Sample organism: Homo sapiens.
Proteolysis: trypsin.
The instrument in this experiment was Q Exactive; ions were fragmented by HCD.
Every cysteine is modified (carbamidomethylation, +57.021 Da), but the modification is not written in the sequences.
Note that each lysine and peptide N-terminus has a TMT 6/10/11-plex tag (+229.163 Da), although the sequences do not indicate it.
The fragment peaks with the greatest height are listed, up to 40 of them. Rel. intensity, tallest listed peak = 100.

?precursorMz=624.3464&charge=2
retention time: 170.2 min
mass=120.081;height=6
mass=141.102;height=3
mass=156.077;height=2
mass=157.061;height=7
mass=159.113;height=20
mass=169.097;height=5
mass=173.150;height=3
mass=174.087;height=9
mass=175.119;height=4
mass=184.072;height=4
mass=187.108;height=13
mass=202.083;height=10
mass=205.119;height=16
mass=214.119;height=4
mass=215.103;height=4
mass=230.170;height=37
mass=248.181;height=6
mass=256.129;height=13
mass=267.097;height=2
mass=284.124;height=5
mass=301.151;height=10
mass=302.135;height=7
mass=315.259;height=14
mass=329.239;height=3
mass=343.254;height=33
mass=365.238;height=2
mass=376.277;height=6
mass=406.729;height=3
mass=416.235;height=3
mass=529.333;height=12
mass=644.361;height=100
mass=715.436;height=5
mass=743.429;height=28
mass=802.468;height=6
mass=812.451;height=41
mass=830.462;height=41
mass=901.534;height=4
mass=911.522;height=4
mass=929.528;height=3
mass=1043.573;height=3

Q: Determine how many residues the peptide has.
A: Residues: 9.

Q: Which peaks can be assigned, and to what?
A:
  205.119 y2
  343.254 b1
  529.333 b2
  644.361 b3
  743.429 b4
  830.462 b5
  929.528 b6
  1043.573 b7
  187.108 y2-18
  301.151 y3-18
  302.135 y3-17
  812.451 b5-18
  911.522 b6-18
  315.259 a1
  715.436 a4
  802.468 a5
  901.534 a6
  174.087 NS-28 internal
  184.072 NS-18 internal
  202.083 NS internal
  214.119 VN internal
  215.103 DV internal
  230.170 tag ion

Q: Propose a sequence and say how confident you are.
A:
1. IWDVSVNSV: very high, 99%

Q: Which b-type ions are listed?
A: b1, b2, b3, b4, b5, b6 and b7.

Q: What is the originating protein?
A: WD repeat-containing protein 1 (WDR1, O75083), residues 260 to 268.

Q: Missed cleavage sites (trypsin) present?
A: No.

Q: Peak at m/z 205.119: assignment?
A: The peak at m/z 205.119 comes from y2, that is, the last 2 residues (SV), charge 1+.